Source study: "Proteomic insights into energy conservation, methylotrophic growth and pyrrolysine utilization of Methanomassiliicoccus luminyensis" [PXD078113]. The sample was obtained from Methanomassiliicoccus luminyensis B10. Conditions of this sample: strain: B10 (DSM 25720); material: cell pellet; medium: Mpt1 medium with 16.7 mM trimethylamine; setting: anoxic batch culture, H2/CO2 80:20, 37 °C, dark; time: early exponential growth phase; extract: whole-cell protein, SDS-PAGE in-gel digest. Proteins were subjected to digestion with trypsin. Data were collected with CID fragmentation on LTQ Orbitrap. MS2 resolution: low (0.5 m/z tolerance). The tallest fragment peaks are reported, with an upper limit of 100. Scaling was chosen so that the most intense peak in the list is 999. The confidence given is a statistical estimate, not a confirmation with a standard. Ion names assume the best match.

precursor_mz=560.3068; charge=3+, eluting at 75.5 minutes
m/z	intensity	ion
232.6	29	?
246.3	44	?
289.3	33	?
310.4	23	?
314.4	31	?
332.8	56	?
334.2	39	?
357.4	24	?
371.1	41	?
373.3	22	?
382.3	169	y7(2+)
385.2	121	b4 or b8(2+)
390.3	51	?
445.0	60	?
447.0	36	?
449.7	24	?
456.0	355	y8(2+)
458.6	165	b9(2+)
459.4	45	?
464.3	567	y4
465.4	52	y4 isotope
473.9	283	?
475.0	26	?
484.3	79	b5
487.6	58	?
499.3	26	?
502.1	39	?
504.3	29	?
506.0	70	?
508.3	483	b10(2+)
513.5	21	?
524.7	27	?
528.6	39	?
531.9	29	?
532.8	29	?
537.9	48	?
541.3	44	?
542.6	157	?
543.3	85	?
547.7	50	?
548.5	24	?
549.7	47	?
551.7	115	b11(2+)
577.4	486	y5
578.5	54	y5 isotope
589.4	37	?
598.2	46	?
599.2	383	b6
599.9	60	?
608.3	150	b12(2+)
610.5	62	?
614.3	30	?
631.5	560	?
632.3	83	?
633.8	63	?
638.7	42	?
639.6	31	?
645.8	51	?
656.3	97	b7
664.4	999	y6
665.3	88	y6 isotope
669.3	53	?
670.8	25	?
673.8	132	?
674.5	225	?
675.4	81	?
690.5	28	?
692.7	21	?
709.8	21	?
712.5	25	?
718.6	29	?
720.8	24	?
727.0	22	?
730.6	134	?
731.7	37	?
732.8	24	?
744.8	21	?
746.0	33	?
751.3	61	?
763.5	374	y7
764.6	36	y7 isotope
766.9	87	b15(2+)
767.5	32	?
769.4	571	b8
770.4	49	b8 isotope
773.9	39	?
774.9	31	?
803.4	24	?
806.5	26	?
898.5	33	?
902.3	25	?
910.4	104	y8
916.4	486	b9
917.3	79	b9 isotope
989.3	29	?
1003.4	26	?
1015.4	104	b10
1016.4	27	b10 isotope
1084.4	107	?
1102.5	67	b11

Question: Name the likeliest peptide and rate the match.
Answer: IGDVVDGIFVSLPGYK
Posterior probability: 99%
Other possibilities: none

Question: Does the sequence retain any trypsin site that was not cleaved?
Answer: Count: 0.

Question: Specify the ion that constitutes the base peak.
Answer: The ion y6 gives the peak at m/z 664.4; it corresponds to the last 6 residues (SLPGYK), charge 1+.

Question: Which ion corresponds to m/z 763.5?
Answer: The peak at m/z 763.5 is the ion y7, which here means the last 7 residues (VSLPGYK), charge 1+.

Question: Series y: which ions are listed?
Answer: y4, y5, y6, y7 and y8.